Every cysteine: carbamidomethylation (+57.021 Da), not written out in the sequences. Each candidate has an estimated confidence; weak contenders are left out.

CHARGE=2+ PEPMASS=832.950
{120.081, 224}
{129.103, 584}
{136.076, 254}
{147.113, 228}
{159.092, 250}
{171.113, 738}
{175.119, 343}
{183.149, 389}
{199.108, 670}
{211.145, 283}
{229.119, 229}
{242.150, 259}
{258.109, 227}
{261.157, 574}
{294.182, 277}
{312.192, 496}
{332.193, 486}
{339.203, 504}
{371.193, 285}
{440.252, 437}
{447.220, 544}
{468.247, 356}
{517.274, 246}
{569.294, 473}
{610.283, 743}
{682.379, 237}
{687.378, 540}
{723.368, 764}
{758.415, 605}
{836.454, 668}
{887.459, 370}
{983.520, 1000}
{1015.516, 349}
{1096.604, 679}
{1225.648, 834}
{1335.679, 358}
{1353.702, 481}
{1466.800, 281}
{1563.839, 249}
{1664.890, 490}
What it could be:
  TPLQELFLLYDANK: near certain
Formula: C78H121N17O23; Share of listed intensity explained: 82%; Bonds covered: 13 of 13; Source protein: non-specific serine/threonine protein kinase (Tb05.26K5.430, Q57ZV8); Location: 511-524; Measured neutral mass: 1663.885 Da; Order not shown by the fragments: none
Fragment annotation: y1 147.113 | y2 261.157 | y3 332.193 | y4 447.220 | y5 610.283 | y6 723.368 | y7 836.454 | y8 983.520 | y9 1096.604 | y10 1225.648 | y11 1353.702 | y12 1466.800 | y13 1563.839 | b2 199.108 | b3 312.192 | b4 440.252 | b5 569.294 | b6 682.379 | y1-H2O 129.103 | b3-H2O 294.182 | a2 171.113 | precursor 1664.890 | int. PL-CO 183.149 | int. PL 211.145 | int. LQ 242.150 | int. QE 258.109 | int. PLQ 339.203 | int. LQE 371.193 | int. PLQE 468.247 | immonium F 120.081 | immonium Y 136.076

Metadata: Sample from Trypanosoma brucei. Sample details: material: cells; time: bloodstream form. The digesting enzyme was trypsin. Acquisition was done on Q Exactive. Processing: isotope clusters collapsed and converted to charge 1; other peaks left as measured.